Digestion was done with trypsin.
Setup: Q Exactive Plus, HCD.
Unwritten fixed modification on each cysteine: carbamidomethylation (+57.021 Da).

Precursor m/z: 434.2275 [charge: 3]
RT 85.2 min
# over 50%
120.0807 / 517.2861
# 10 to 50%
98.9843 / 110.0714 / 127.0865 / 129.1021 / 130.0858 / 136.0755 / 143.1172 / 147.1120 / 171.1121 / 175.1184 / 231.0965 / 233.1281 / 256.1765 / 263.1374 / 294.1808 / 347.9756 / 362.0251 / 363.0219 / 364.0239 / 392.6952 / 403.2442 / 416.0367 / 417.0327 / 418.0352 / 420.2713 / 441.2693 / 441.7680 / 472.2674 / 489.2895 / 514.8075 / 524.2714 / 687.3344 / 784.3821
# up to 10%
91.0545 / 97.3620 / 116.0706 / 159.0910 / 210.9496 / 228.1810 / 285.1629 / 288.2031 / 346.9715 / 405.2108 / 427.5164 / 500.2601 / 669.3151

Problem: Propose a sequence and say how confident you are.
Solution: RVFNPYTEFK
Chance of being right: 99%

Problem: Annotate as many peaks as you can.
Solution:
147.11  y1
294.18  y2
524.27  y4
687.33  y5
784.38  y6
392.70  y6^2
256.18  b2
403.24  b3
517.29  b4
129.10  y1-18
130.09  y1-17
405.21  y3-18
669.32  y5-18
120.08  b2-17^2
500.26  b4-17
228.18  a2
489.29  a4
231.10  internal-TE
136.08  Imm-Y